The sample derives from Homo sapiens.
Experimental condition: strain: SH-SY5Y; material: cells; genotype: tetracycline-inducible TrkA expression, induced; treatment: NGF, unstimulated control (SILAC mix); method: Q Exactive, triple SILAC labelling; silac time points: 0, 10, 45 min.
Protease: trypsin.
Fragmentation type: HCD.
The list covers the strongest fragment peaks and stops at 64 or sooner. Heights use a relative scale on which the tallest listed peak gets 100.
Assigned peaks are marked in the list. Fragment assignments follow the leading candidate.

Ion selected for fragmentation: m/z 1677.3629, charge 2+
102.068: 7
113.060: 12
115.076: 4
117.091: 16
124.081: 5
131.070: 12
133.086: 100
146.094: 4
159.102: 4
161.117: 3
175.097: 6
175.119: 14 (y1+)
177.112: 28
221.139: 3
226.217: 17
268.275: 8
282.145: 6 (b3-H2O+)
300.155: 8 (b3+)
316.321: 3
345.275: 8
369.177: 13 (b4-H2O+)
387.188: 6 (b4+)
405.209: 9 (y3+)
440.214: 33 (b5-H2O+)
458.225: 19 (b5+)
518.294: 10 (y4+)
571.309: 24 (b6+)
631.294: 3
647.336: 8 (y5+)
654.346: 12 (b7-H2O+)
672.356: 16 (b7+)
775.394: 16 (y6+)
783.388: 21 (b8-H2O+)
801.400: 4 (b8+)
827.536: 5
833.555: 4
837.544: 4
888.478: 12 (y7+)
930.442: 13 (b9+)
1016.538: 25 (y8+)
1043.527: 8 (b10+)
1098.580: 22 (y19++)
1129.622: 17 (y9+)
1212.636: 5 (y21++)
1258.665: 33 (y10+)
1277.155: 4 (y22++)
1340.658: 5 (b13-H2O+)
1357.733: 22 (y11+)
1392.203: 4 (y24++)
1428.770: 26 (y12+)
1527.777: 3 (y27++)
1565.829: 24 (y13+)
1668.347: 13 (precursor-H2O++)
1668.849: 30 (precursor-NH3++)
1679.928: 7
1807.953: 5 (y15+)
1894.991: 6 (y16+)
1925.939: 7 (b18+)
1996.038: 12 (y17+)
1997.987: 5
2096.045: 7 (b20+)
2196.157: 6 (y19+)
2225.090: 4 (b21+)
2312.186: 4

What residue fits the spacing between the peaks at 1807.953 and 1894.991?
The difference is 87.038, which corresponds to serine (S), residue mass 87.032.

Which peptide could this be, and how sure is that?
[Acetyl]-ASVSALTEELDSITSELHAVEIQIQELTER
Reliability: firm, 99%

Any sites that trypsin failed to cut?
Missed cleavages: none.